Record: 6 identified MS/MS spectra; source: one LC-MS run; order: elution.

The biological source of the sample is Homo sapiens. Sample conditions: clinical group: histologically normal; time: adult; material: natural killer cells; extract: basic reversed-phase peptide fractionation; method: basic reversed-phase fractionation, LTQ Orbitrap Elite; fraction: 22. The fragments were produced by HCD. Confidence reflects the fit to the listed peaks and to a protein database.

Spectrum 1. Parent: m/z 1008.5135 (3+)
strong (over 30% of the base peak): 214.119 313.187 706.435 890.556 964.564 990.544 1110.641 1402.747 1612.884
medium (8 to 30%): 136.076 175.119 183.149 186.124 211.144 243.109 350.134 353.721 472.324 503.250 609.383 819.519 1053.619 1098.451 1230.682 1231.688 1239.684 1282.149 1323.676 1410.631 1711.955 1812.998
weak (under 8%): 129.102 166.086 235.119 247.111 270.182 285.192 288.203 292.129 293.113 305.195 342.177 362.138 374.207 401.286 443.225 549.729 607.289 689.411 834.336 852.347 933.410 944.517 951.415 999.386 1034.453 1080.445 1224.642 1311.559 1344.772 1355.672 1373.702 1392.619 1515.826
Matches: {"[Acetyl]-GIVMDSGDGVTHTVPIYEGYALPHAILR": 0.99}
PTMs: acetylation on the N-terminus
Peak annotations:
706.44	y6
1612.88	y14
1110.64	y10
890.56	y8
1402.75	y12
1239.68	y11
819.52	y7
175.12	y1
353.72	y6^2
183.15	PI-CO internal
136.08	Y immonium
472.32	y4
350.13	YEG internal
211.14	PI internal
1053.62	y9
1813.00	y16
1711.96	y15
1282.15	y24-H2O^2
609.38	y5
503.25	PIYE internal
374.21	PIY internal
235.12	PH internal
288.20	y2
305.20	y5^2
292.13	GYA internal
401.29	y3
689.41	y6-NH3
1515.83	y13
293.11	YE internal
1224.64	y23-H2O^2

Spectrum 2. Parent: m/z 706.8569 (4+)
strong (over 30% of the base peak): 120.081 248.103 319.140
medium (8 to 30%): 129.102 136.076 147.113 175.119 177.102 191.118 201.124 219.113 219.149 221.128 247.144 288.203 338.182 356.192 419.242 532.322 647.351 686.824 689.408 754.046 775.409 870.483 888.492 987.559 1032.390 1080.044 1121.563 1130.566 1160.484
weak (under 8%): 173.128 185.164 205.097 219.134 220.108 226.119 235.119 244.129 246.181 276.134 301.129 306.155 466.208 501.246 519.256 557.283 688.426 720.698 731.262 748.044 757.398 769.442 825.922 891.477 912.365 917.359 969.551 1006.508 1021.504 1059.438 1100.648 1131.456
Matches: {"[Carbamyl]-GFAFVTFDDHDSVDKIVIQKYHTV": 0.99}
PTMs: carbamylation on the N-terminus
Peak annotations:
120.08	F immonium
248.10	b2
319.14	b3
219.15	FV-CO internal
987.56	y8
888.49	y7
219.11	FA internal
191.12	FA-CO internal
356.19	y3
1130.57	y19^2
247.14	FV internal
338.18	y3-H2O
136.08	Y immonium
775.41	y6
201.12	y2-H2O
870.48	y7-H2O
1121.56	y19-H2O^2
647.35	y5
754.05	y19^3
1080.04	y18^2
220.11	a2
219.13	y2
1006.51	y17^2
757.40	y6-H2O
301.13	b3-H2O
891.48	y15^2
244.13	DK internal
466.21	b4
519.26	y4
1100.65	y9
969.55	y8-H2O
557.28	QKYH internal
501.25	y4-H2O

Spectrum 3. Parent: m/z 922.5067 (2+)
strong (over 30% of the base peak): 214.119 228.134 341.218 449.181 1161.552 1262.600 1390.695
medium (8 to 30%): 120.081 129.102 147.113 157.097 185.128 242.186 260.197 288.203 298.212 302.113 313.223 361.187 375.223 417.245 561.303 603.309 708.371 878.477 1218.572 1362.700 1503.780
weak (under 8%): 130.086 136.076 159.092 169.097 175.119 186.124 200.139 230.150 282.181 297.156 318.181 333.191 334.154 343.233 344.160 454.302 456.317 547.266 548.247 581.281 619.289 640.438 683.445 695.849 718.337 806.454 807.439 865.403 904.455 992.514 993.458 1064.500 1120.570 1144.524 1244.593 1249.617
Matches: {"[Carbamyl]-LALLKTPAQFDADELR": 0.99}
PTMs: carbamylation on the N-terminus | Species: Homo sapiens
Peak annotations:
1161.55	y10
228.13	b2
341.22	b3
1262.60	y11
1390.70	y12
129.10	a1
603.31	y5
1503.78	y13
242.19	LK internal
288.20	y2
157.10	b1
417.25	y3
313.22	a3
298.21	ALL internal
185.13	AL internal
120.08	F immonium
683.45	b6
454.30	b4
175.12	y1
1064.50	y9
1244.59	y11-H2O
581.28	y10^2
169.10	PA internal
865.40	y7
993.46	y8
718.34	y6
695.85	y12^2
1144.52	y10-NH3
297.16	PAQ internal
456.32	LLKT internal
230.15	KT internal
343.23	LKT internal
200.14	a2

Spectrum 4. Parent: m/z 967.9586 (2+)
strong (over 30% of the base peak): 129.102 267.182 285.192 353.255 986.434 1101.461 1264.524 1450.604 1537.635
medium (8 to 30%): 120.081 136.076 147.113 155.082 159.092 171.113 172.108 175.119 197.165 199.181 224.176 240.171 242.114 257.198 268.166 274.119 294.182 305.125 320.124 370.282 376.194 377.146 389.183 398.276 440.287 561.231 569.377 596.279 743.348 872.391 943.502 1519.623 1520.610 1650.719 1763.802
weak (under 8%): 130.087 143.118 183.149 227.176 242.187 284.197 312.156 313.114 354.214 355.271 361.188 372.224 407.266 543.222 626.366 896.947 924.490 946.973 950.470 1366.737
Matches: {"[Carbamyl]-KLISWYDNEFGYSNR": 0.99}
PTMs: carbamylation on the N-terminus | Species: Homo sapiens
Peak annotations:
1537.64	y12
1264.52	y10
986.43	y8
1450.60	y11
1101.46	y9
285.19	b2
267.18	b2-H2O
1650.72	y13
743.35	y6
120.08	F immonium
175.12	y1
596.28	y5
257.20	a2
136.08	Y immonium
398.28	b3
268.17	b2-NH3
376.19	y3
199.18	LI-CO internal
1763.80	y14
172.11	b1
159.09	W immonium
274.12	SW internal
1520.61	y12-NH3
370.28	a3
872.39	y7
1519.62	y12-H2O
227.18	LI internal

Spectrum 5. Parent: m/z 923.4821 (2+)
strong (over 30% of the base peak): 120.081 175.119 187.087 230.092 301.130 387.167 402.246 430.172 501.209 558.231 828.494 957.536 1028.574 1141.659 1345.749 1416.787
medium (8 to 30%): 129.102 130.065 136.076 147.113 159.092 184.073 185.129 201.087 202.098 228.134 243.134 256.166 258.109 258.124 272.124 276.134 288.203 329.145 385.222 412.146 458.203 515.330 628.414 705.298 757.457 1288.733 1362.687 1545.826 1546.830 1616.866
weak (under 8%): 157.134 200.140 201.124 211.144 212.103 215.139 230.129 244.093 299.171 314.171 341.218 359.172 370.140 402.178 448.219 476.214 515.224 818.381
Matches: {"[Carbamyl]-WAEAGFLAEAELLNLR": 0.99}
PTMs: carbamylation on the N-terminus | Species: Homo sapiens
Peak annotations:
1028.57	y9
301.13	b2
558.23	b5
430.17	b3
1345.75	y12
1141.66	y10
230.09	b1
957.54	y8
828.49	y7
501.21	b4
175.12	y1
1416.79	y13
402.25	y3
120.08	F immonium
628.41	y5
159.09	W immonium
1288.73	y11
185.13	LA internal
757.46	y6
515.33	y4
201.09	AE internal
288.20	y2
228.13	LN internal
272.12	AEA internal
705.30	b6
329.15	AEAG internal
202.10	a1
1616.87	y15
1546.83	y14 M+1
1545.83	y14
276.13	AGF internal
385.22	y3-NH3
243.13	EL internal
258.11	EAG internal
402.18	a3
157.13	LA-CO internal
200.14	LN-CO internal
215.14	EL-CO internal
314.17	LAE internal
341.22	LLN internal
818.38	b7

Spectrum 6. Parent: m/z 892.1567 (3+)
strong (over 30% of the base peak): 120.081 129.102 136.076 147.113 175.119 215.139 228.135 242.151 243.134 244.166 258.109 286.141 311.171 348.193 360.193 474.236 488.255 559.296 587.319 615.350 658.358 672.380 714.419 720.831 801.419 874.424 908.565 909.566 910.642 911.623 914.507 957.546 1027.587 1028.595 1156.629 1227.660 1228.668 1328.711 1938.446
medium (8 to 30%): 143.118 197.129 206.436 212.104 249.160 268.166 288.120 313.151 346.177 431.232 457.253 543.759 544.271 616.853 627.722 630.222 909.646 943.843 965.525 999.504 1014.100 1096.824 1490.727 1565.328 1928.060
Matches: {"[Carbamyl]-APVYLAAVLEYLTAEILELAGNAAR": 0.99}
PTMs: carbamylation on the N-terminus
Peak annotations:
136.08	Y immonium
488.26	y5
311.17	b3
175.12	y1
615.35	PVYLAA internal
672.38	y7
914.51	y9
474.24	b4
1156.63	y11
559.30	y6
801.42	y8
1328.71	y13
1228.67	y12 M+1
1028.60	y10 M+1
658.36	b6
587.32	b5
1027.59	y10
348.19	YLA internal
242.15	AAV internal
360.19	PVY internal
1227.66	y12
431.23	y4
212.10	b2
1928.06	y18-H2O